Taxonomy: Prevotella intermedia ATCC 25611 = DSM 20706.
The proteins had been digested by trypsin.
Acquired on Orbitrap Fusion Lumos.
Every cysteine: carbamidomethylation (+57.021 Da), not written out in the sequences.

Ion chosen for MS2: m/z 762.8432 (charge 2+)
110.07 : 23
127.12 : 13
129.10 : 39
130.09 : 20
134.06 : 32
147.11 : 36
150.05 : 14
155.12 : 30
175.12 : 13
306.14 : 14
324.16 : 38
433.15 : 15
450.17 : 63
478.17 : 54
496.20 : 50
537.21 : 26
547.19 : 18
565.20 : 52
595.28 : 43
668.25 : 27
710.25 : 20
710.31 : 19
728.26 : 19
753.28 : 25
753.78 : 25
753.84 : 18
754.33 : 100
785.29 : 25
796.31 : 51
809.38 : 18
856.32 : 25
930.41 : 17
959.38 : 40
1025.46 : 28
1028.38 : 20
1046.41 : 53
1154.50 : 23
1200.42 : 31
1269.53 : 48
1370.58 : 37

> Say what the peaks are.
175.12  y1
595.28  y4
710.31  y5
809.38  y6
1025.46  y8
1154.50  y9
1269.53  y10
1370.58  y11
155.12  b1
930.41  b8
127.12  a1
753.84  prec-H2O(2+)
754.33  prec-NH3(2+)

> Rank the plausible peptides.
(+26)-KTDESEVDYQER, probability 90%